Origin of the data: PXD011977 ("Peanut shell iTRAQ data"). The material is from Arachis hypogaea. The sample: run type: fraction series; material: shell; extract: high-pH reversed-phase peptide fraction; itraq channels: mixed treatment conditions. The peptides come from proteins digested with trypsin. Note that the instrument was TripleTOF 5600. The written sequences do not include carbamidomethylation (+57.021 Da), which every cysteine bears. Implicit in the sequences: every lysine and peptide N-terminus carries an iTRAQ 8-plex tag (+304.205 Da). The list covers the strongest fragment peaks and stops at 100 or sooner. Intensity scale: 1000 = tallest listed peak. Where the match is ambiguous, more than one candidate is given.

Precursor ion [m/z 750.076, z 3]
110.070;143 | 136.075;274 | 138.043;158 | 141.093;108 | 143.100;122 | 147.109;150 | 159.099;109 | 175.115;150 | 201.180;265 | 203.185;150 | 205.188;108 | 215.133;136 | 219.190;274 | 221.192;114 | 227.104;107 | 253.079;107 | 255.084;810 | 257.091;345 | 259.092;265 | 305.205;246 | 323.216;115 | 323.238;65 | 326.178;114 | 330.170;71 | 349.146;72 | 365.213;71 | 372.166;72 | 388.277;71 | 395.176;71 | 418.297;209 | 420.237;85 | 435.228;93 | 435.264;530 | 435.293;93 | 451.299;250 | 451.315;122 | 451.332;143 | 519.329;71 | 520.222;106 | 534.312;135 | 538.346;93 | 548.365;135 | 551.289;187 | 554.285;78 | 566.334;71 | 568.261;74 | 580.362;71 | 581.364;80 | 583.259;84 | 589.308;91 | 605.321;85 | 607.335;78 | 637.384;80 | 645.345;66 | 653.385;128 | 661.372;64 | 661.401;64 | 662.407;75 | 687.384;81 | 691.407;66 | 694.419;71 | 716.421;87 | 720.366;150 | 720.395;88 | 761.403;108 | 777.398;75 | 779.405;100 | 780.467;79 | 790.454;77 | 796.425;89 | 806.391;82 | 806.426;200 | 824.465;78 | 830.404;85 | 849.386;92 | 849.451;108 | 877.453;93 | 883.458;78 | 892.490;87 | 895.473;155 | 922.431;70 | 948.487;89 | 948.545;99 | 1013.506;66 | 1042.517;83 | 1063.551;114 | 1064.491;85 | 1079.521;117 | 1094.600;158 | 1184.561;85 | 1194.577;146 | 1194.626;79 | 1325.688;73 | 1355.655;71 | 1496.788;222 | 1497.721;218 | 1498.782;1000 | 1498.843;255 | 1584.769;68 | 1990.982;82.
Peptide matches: {"GDALYAM[Oxidation]ELALSLEK": "strong, 90%"}
PTMs: oxidation on M7
Molecular formula: C86[13C]14H166N22[15N]2O31S
Theoretical neutral mass: 2247.2282 Da
Explained intensity: 9%
Bond coverage: 7 of 14
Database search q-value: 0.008
Observed mass: 2247.206 Da
Order taken from the database: G1-L4, Y5-A6, E8-A10, S12-L13
Fragment ions: 451.315 is y1; 580.362 is y2; 780.467 is y4; 661.372 is b4; 895.473 is b6; 1042.517 is b7; 1355.655 is b10; 806.426 is b5-H2O; 877.453 is b6-H2O; 136.075 is imm Y